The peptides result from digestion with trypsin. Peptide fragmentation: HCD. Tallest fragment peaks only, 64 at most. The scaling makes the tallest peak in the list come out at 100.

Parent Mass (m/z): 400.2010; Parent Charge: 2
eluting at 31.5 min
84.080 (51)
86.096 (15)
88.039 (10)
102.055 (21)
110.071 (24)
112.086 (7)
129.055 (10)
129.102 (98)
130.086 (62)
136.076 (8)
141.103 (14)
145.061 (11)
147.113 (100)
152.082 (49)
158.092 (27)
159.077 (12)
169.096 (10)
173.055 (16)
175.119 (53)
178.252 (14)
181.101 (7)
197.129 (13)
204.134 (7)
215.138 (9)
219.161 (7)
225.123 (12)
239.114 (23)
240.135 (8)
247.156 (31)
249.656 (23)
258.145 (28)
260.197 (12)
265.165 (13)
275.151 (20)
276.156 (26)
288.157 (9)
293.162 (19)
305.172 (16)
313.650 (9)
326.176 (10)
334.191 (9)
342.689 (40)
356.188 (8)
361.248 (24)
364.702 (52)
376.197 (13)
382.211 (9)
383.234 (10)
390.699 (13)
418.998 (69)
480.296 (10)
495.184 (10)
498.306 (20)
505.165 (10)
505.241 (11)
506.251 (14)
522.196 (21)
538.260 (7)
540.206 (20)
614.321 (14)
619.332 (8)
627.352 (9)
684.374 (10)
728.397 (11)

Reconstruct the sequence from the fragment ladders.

From precursor m/z 400.2010 and charge 2+, the neutral mass comes to 798.387 Da.

The y series goes from the C-terminus, and its starting value is water plus a proton (19.018):
y1 147.113: +128.095 = K
y2 260.197: +113.084 = L/I
y3 361.248: +101.051 = T
y4 498.306: +137.058 = H
y5 627.352: +129.046 = E
y6 684.374: +57.022 = G
Last y -> MH+ (whole peptide): 115.02 = D

b series, reading in from the N-terminus, initial value a proton (1.007):
b2 173.055: +172.048 = tentatively D + G, order unknown
b? 540.206: +367.151 = a gap that this step does not resolve
MH+ - H2O - last b ion: 241.18 = tentatively K + L/I, order unknown

The matching sequence is DGEHTLK, which has a calculated mass of 798.387 Da. The steps do not tell L from I, so the letters chosen there are not shown by the ladders.

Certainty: 99%
Fragment annotation: y1 (147.113), y2 (260.197), y3 (361.248), y4 (498.306), y4^2 (249.656), y5 (627.352), y6 (684.374), y6^2 (342.689), b2 (173.055), b5 (540.206), y1-18 (129.102), y1-17 (130.086), y4-18 (480.296), y5-18^2 (305.172), b5-18 (522.196), a1 (88.039), a2 (145.061), imm(K-17) (84.080), imm(L/I) (86.096), imm(E) (102.055), imm(H) (110.071)